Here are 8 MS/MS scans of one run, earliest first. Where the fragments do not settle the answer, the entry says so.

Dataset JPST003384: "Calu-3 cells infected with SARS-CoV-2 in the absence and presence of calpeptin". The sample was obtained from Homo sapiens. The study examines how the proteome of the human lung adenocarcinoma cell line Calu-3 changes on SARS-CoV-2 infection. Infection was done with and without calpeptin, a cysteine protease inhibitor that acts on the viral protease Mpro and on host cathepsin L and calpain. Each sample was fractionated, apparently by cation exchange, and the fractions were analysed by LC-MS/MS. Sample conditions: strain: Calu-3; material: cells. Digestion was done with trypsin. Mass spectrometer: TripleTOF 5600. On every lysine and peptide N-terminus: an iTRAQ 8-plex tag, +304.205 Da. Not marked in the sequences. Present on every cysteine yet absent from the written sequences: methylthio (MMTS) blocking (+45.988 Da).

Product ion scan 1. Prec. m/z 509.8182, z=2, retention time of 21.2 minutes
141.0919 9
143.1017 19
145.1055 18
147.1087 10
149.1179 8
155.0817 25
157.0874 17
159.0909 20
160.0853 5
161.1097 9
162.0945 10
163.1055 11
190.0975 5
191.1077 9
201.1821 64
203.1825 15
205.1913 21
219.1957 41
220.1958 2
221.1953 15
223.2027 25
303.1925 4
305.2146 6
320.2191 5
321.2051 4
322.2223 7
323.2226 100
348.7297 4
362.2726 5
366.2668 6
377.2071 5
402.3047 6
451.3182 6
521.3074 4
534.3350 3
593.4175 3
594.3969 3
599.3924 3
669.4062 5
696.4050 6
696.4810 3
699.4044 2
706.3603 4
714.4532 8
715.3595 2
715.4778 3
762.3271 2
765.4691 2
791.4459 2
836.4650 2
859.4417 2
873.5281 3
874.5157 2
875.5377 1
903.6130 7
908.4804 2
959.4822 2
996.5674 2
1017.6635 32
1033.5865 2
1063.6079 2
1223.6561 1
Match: no reliable match

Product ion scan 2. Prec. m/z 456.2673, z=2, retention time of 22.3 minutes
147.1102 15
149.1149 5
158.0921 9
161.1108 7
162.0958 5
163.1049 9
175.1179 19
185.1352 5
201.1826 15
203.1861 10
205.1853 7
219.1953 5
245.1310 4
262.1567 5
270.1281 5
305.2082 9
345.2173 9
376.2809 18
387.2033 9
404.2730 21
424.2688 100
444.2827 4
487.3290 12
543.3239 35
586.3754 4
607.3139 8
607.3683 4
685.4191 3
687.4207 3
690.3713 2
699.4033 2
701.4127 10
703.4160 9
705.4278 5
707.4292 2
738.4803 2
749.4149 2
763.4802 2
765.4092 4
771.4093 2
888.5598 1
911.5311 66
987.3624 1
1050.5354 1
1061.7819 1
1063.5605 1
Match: unknown

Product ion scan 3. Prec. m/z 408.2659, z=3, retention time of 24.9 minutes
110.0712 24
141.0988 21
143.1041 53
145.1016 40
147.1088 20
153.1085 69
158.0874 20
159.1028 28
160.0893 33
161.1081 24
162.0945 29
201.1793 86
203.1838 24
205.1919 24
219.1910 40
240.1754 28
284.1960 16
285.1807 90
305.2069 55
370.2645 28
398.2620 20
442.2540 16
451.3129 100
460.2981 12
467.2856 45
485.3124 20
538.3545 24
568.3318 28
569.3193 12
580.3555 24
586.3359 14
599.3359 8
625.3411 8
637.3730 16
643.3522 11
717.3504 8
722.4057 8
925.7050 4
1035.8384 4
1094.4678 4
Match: no reliable match

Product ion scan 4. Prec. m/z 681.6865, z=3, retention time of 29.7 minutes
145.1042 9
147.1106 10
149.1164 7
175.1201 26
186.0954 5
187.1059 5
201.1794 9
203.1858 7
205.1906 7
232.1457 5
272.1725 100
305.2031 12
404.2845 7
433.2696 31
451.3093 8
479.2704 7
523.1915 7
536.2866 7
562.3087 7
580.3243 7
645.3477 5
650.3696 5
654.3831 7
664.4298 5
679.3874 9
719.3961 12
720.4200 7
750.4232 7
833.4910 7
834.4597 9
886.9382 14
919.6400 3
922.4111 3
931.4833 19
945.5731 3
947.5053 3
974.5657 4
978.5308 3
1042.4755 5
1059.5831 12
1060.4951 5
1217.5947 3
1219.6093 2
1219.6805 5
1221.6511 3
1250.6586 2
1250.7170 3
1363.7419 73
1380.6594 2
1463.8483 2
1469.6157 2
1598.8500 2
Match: SSTVATLQGTPDHGDPR [possible]
Matched peaks:
- y2, 272.1725
- y1, 175.1201
- b4, 679.3874
- b3-18, 562.3087
- b2, 479.2704
- b3, 580.3243
- b5, 750.4232

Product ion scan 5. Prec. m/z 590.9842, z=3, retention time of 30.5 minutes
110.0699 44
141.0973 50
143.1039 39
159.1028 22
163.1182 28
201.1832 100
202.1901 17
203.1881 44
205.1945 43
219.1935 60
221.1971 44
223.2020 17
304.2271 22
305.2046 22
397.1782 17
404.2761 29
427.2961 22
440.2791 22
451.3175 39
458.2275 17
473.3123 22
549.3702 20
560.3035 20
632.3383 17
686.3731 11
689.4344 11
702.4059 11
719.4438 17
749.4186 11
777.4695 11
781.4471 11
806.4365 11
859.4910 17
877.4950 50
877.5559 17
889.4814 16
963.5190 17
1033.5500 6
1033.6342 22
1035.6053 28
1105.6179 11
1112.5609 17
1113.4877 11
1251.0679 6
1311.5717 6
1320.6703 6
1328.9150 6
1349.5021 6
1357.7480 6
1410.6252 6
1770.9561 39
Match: unidentified

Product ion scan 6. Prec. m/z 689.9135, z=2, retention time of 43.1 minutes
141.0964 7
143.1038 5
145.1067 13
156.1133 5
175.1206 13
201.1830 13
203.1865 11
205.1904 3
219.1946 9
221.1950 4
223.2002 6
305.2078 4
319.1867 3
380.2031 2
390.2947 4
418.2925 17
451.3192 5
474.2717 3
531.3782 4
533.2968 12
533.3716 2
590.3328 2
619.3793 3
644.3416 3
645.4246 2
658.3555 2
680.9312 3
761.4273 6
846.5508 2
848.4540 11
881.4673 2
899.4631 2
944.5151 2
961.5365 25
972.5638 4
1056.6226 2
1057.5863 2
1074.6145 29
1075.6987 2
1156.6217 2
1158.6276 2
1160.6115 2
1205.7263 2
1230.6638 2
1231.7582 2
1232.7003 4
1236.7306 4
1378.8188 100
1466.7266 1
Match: LLSVEGSTLR [likely]
Matched peaks:
- y9, 961.5365
- b1, 418.2925
- y1, 175.1206
- y5, 533.2968
- y8, 848.4540
- y7, 761.4273
- a1, 390.2947
- b2, 531.3782
- b7-18, 972.5638
- y6-18, 644.3416
- y9-17, 944.5151

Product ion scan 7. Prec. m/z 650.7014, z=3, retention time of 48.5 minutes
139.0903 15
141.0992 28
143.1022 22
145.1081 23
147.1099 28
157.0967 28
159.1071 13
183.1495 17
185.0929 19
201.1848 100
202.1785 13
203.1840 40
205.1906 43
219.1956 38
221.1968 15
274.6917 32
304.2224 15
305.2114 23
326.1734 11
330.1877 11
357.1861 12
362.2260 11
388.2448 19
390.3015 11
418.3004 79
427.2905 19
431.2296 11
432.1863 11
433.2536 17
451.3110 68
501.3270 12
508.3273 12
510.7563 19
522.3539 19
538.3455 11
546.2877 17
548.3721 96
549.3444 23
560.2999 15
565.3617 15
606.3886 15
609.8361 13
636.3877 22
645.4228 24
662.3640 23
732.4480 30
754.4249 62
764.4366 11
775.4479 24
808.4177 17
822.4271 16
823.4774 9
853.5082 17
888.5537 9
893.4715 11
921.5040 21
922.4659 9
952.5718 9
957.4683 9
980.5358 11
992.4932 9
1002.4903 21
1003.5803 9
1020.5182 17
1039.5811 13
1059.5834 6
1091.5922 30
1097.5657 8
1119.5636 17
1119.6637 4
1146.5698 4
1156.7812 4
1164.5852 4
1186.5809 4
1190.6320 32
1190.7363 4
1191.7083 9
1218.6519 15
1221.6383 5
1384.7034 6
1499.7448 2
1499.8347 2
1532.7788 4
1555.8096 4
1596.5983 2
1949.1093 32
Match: unknown

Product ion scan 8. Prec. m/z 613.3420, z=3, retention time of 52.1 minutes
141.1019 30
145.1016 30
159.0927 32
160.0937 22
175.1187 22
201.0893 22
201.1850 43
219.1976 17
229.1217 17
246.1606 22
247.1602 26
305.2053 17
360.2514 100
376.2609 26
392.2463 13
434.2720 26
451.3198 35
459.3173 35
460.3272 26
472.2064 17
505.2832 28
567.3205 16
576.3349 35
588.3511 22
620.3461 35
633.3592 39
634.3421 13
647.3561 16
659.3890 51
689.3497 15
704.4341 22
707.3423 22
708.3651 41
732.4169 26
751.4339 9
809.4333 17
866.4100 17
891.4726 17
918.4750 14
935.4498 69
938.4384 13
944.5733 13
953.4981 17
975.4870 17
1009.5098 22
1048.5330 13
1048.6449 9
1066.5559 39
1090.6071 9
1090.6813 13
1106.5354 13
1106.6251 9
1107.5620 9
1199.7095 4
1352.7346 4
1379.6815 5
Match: not identified